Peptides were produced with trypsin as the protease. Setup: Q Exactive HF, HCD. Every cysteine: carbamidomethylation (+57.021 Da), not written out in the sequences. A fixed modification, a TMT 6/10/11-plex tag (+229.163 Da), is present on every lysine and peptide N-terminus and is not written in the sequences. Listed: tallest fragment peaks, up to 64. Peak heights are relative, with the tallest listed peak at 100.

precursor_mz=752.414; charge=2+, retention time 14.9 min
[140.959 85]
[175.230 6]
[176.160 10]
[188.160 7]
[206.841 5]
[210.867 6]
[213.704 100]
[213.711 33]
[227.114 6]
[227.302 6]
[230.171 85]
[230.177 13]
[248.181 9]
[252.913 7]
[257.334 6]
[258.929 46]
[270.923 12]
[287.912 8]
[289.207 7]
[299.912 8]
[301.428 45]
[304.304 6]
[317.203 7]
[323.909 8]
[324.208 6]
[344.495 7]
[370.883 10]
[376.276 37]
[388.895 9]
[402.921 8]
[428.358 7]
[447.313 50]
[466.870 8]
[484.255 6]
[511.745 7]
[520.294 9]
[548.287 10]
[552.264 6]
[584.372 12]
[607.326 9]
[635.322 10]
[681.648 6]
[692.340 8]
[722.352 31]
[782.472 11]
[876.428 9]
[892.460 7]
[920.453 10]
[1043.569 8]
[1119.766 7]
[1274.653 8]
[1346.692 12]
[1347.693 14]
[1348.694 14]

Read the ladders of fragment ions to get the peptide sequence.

Given a precursor m/z of 752.414 and a charge of 2+, the neutral mass equals 1502.813 Da.

y series from the C-terminal end, starting value H2O + H+ (19.018):
y1 376.276: +357.258 = K(+229.16)
y2 447.313: +71.037 = A
y3 584.372: +137.059 = H
y5 782.472: +198.100 = perhaps P + T (order unknown)
y? 1043.569: +261.097 = perhaps C(+57.02) + T, or F + N, or M(+15.99) + N (order unknown)
The whole peptide (MH+) lies 460.25 above the last y ion, matching a gap, not read here

Reading the b ions from the N-terminus, with a proton (1.007) as the start:
b1 317.203: +316.196 = S with the terminal +229.16
b? 548.287: +231.084 = perhaps A + C(+57.02) (order unknown)
b? 635.322: +87.035 = S
b? 722.352: +87.030 = S
b? 920.453: +198.101 = perhaps P + T (order unknown)
Difference between MH+ less water and the last b ion: 565.36 = a gap, not read here

Between the cleavages of b 317.203 and y 1043.569, by the precursor mass: 144.06 = perhaps G + S (order unknown)
Between the cleavages of b 548.287 and y 1043.569, by the precursor mass: 87.03 = S

Together the steps give S[144.06 Da]SSS[198.101 Da]HAK, with each open stretch written as its mass.

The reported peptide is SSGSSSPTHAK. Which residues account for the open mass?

144.06 Da is SG, whose residues add up to 144.053.
198.101 Da is PT, whose residues add up to 198.100.
Peptide mass: 1502.809 Da (calculated).

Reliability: high
Fragment assignments: 376.276 is y1, 447.313 is y2, 584.372 is y3, 782.472 is y5, 1043.569 is y8, 317.203 is b1, 548.287 is b4, 635.322 is b5, 722.352 is b6, 920.453 is b8, 289.207 is a1, 520.294 is a4, 607.326 is a5, 892.460 is a8, 230.171 is whole tag